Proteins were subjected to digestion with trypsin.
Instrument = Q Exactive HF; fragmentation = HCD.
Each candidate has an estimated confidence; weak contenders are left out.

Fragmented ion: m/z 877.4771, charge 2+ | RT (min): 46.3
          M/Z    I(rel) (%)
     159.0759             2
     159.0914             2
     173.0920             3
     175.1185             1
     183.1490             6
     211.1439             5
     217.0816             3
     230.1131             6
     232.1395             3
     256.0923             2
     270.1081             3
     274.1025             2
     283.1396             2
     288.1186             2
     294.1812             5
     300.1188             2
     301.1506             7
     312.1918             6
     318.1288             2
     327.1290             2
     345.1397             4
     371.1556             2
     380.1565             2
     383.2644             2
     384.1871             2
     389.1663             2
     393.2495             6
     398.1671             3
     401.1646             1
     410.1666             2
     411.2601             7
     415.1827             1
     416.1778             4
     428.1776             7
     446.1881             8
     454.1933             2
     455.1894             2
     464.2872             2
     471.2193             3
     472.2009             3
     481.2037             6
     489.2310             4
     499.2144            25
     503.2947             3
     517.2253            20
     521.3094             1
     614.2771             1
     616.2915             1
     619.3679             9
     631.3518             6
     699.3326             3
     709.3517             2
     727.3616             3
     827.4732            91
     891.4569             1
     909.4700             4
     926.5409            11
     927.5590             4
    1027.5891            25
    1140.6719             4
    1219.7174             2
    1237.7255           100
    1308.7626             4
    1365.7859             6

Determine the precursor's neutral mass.
(m/z − 1.00728) × 2 = 1752.940 Da.

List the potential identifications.
ATDTGAPITVPVGAGTLGR, confident, 99%

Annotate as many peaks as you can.
159.0759: internal TG, 173.0920: b2, 175.1185: y1, 183.1490: internal PI-CO, 211.1439: internal PI, 217.0816: internal TD, 230.1131: internal TGA, 232.1395: y2, 256.0923: internal DTG-H2O, 270.1081: b3-H2O, 274.1025: internal DTG, 288.1186: b3, 294.1812: internal PIT-H2O, 300.1188: internal TDT-H2O, 312.1918: internal PIT, 318.1288: internal TDT, 345.1397: internal DTGA, 371.1556: b4-H2O, 389.1663: b4, 411.2601: internal PITV, 428.1776: b5-H2O, 446.1881: b5, 489.2310: a6, 499.2144: b6-H2O, 503.2947: y5, 517.2253: b6, 614.2771: b7, 619.3679: y13²⁺, 631.3518: y7, 709.3517: b8-H2O, 727.3616: b8, 827.4732: y9, 909.4700: b10-H2O, 926.5409: y10, 1027.5891: y11, 1140.6719: y12, 1219.7174: y13-H2O, 1237.7255: y13, 1308.7626: y14, 1365.7859: y15

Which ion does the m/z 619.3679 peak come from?
m/z 619.3679, ion y13²⁺, the last 13 residues (PITVPVGAGTLGR), charge 2+.

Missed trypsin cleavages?
There are none.

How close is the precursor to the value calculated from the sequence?
We calculate m/z 877.4758, so the error is +1.5 ppm.